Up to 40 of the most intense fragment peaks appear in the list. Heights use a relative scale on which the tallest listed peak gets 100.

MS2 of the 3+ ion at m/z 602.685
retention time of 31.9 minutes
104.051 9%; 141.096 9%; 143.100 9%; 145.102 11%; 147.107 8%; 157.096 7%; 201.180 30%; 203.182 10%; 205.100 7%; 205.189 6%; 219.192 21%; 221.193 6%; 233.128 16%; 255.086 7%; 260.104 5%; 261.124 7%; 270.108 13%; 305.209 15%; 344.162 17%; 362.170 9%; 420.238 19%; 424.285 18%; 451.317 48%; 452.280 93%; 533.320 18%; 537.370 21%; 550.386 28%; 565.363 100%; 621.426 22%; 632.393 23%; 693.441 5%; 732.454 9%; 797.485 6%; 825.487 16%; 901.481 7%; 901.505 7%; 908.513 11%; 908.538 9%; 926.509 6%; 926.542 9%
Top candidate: [iTRAQ8plex]-FLPYTMQAVK[iTRAQ8plex]
How sure: 0.99
Modifications: an iTRAQ 8-plex tag on the N-terminus and an iTRAQ 8-plex tag on K10
Share of listed intensity explained: 64%
Backbone bonds with an ion: 7 of 9
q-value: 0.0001
Observed mass: 1805.033 Da
Residues the ladder does not order: P3-Y4, M6-Q7
Explained peaks: 104.051 = imm(M) | 233.128 = int PY-CO | 260.104 = int MQ | 261.124 = int PY | 344.162 = int PYT-H2O | 362.170 = int PYT | 424.285 = a1 | 451.317 = y1 | 452.280 = b1 | 537.370 = a2 | 550.386 = y2 | 565.363 = b2 | 621.426 = y3 | 732.454 = y4-NH3 | 797.485 = a4 | 825.487 = b4 | 908.513 = b5-H2O | 926.542 = b5

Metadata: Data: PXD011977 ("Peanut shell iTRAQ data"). Species: Arachis hypogaea. Recorded for this sample: run type: fraction series; material: shell; extract: high-pH reversed-phase peptide fraction; itraq channels: mixed treatment conditions. The protease here was trypsin. Measurements were performed with TripleTOF 5600 as the instrument.